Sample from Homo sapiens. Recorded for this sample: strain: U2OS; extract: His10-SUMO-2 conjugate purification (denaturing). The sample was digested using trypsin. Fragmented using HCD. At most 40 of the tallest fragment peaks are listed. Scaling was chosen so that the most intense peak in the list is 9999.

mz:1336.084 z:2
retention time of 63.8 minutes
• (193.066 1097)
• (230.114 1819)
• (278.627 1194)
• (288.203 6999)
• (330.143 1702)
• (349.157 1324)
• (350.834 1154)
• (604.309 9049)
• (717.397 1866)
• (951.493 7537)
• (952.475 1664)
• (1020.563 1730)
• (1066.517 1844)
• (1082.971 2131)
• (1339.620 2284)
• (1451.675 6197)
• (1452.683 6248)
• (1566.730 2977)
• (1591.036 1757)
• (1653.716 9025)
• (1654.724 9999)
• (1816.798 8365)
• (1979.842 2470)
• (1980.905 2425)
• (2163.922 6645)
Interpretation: SAAYNPSYYSDNPSSDSFLGSGDLR at M+1 85%
Modifications: none; Molecular formula: C115H164N30O44; Intensity explained: 81%; Protein: Sentrin-specific protease 1 (SENP1, Q9P0U3); Precursor neutral mass: 2670.153 Da (M+1 peak); Order not fixed by the main ion series: S1-A3, Y4-N5, P6-S7, N12-S15, S17-F18, G20-D23, L24-R25
Fragment annotation:
288.203  y2
604.309  y6
717.397  y7
951.493  y9
1066.517  y10
1451.675  y14
1566.730  y15
1653.716  y16
1816.798  y17
1979.842  y18
2163.922  y20
230.114  b3
1452.683  y14+i
1654.724  y16+i